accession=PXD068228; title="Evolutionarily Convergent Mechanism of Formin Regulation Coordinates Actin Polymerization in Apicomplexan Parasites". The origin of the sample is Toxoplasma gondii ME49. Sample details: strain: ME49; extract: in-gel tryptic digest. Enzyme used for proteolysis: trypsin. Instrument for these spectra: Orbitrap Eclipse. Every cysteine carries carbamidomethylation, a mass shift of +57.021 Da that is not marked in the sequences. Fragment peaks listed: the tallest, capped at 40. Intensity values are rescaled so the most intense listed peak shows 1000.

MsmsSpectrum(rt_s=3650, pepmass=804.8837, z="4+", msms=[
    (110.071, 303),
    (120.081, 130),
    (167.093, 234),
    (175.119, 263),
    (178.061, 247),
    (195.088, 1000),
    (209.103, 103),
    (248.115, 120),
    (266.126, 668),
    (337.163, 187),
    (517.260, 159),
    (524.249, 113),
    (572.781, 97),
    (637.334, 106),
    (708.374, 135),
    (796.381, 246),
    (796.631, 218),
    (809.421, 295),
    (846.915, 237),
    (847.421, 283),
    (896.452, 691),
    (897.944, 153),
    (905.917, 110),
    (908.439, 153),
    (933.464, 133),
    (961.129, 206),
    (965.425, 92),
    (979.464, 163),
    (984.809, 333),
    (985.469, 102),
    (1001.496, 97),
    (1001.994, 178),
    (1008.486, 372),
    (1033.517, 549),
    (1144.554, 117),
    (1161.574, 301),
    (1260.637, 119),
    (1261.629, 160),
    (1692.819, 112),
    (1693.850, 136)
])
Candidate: GHAAGTSGGPGDHLHATPGMFVQHSTAIFSDR [99%]
Monoisotopic mass: 3215.4955 Da; Mass error: +3.2 ppm; Backbone bonds with an ion: 15 of 31; Precursor neutral mass: 3215.506 Da; Order taken from the database: G1-H2, G5-D12, H13-L14, H15-T17, P18-F21, F29-D31
Assignments: 195.088 b2, 896.452 y8, 266.126 b3, 1033.517 y9, 110.071 H immonium, 1161.574 y10, 809.421 y7, 847.421 y15 2+ isotope, 175.119 y1, 846.915 y15 2+, 167.093 a2, 337.163 b4, 1001.994 y18 2+ isotope, 517.260 y9 2+, 708.374 y6, 120.081 F immonium, 248.115 b3-H2O, 1260.637 y11, 1144.554 y10-NH3, 524.249 y4, 1692.819 y15, 637.334 y5, 209.103 internal HA, 572.781 y10-NH3 2+, 1001.496 y18 2+, 965.425 b12